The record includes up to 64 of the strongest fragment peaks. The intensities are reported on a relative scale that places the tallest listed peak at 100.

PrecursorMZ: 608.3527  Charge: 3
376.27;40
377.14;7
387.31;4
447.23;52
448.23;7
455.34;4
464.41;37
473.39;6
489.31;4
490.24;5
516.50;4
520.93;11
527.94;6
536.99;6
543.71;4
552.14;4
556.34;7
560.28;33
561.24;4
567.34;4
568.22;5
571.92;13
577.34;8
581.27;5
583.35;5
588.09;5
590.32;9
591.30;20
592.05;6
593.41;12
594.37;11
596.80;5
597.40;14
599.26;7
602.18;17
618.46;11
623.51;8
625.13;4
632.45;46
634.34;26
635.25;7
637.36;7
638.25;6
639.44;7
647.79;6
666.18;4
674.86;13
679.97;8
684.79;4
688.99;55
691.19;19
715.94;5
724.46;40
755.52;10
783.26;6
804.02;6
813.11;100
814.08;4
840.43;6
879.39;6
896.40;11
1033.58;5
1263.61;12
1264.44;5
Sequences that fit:
- VVDELNLLHTELAK(tmt), probability 99%
Calculated mass: 1822.0403 Da
Error: -2.2 ppm
Order not fixed by the main ion series: T10-E11
Interpreted peaks:
376.27;40 "y(1)"
377.14;7 "y(1)+i"
387.31;4 "unknown"
447.23;52 "y(2)"
448.23;7 "y(2)+i"
455.34;4 "unknown"
464.41;37 "y(6)²⁺"
473.39;6 "unknown"
489.31;4 "unknown"
490.24;5 "unknown"
516.50;4 "unknown"
520.93;11 "y(7)²⁺"
527.94;6 "unknown"
536.99;6 "unknown"
543.71;4 "unknown"
552.14;4 "unknown"
556.34;7 "b(5)"
560.28;33 "y(3)"
561.24;4 "y(3)+i"
567.34;4 "unknown"
568.22;5 "unknown"
571.92;13 "unknown"
577.34;8 "y(8)²⁺"
581.27;5 "unknown"
583.35;5 "unknown"
588.09;5 "unknown"
590.32;9 "unknown"
591.30;20 "unknown"
592.05;6 "unknown"
593.41;12 "unknown"
594.37;11 "unknown"
596.80;5 "unknown"
597.40;14 "unknown"
599.26;7 "unknown"
602.18;17 "p-H2O³⁺"
618.46;11 "unknown"
623.51;8 "unknown"
625.13;4 "unknown"
632.45;46 "b(11)²⁺"
634.34;26 "y(9)²⁺"
635.25;7 "unknown"
637.36;7 "unknown"
638.25;6 "unknown"
639.44;7 "unknown"
647.79;6 "unknown"
666.18;4 "unknown"
674.86;13 "unknown"
679.97;8 "unknown"
684.79;4 "unknown"
688.99;55 "b(12)²⁺"
691.19;19 "y(10)²⁺"
715.94;5 "unknown"
724.46;40 "b(13)²⁺"
755.52;10 "y(11)²⁺"
783.26;6 "b(7)"
804.02;6 "unknown"
813.11;100 "y(12)²⁺"
814.08;4 "unknown"
840.43;6 "unknown"
879.39;6 "b(8)-NH3"
896.40;11 "b(8)"
1033.58;5 "b(9)"
1263.61;12 "b(11)"
1264.44;5 "b(11)+i"

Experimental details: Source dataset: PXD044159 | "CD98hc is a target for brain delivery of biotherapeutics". The analysed material came from Homo sapiens. The sample was digested using trypsin. The spectra come from Orbitrap Fusion, and fragmentation was by CID. Fragment tolerance: 0.5 m/z.